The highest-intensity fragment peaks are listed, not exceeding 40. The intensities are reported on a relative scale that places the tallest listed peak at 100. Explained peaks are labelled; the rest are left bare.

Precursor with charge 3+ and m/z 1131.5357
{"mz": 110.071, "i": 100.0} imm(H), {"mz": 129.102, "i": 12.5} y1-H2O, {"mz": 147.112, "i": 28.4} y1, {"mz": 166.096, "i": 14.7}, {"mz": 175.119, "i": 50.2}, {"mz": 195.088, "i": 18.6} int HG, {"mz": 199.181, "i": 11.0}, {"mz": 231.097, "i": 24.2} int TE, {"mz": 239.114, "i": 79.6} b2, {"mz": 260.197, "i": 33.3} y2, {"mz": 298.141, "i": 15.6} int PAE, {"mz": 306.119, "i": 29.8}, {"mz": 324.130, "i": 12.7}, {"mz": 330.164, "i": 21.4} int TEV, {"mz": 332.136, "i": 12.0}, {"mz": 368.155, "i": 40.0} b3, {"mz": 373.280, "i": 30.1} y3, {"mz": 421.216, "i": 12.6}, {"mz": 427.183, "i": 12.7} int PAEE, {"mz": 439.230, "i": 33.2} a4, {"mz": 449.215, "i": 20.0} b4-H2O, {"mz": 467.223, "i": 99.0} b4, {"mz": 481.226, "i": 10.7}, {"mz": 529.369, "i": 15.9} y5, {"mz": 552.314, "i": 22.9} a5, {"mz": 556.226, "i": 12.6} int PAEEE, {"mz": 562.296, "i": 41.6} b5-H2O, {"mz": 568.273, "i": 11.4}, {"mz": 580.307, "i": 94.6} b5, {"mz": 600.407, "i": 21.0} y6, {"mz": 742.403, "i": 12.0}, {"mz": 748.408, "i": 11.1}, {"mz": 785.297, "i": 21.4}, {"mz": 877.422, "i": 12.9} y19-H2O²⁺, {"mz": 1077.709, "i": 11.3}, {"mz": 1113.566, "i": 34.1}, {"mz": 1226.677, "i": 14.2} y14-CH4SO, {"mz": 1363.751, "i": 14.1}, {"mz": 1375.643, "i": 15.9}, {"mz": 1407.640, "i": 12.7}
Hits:
1. HTEVLPAEEENDSLGADGTHGAGAM[+15.9949]ESAAGVLIK [0.90]
PTMs: oxidation on M25
Molecular formula: C141H226N40O55S
Monoisotopic mass: 3391.5838 Da
Precursor error: +0.4 ppm

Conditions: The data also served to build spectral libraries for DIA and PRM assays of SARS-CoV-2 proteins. Digestion of the proteins employed trypsin. The instrument used was Orbitrap Fusion Lumos.